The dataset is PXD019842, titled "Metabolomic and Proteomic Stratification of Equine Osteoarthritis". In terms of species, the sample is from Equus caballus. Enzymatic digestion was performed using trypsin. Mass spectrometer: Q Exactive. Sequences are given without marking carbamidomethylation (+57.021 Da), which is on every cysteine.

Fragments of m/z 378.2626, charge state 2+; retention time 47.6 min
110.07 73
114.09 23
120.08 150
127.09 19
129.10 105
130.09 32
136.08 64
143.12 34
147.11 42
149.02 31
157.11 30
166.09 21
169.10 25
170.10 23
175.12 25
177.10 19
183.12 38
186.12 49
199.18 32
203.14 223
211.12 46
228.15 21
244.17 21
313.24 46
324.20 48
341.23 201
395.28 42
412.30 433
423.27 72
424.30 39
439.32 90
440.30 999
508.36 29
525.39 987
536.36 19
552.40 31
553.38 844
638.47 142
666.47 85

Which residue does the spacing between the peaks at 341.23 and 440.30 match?
The spacing of 99.07 matches valine (V), whose residue mass is 99.07.

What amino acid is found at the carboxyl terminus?
Alanine, i.e. A.

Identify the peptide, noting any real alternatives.
#1 RALVILA (prob. 0.98)

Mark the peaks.
| m/z | ion |
|---|---|
| 440.30 | b(4) |
| 525.39 | a(5) |
| 553.38 | b(5) |
| 412.30 | a(4) |
| 203.14 | y(2) |
| 341.23 | b(3) |
| 638.47 | a(6) |
| 666.47 | b(6) |
| 423.27 | b(4)-NH3 |
| 324.20 | b(3)-NH3 |
| 211.12 | b(2)-NH3 |
| 313.24 | a(3) |
| 228.15 | b(2) |
| 536.36 | b(5)-NH3 |

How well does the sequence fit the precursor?
Theoretical m/z 378.2605; mass error +5.5 ppm.

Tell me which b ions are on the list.
b2, b3, b4, b5 and b6.

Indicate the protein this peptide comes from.
protein deglycase (PARK7, A0A9L0SBB9), residues 5 to 11.

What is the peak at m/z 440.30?
That's b(4) at m/z 440.30, in other words the first 4 residues (RALV), charge 1+.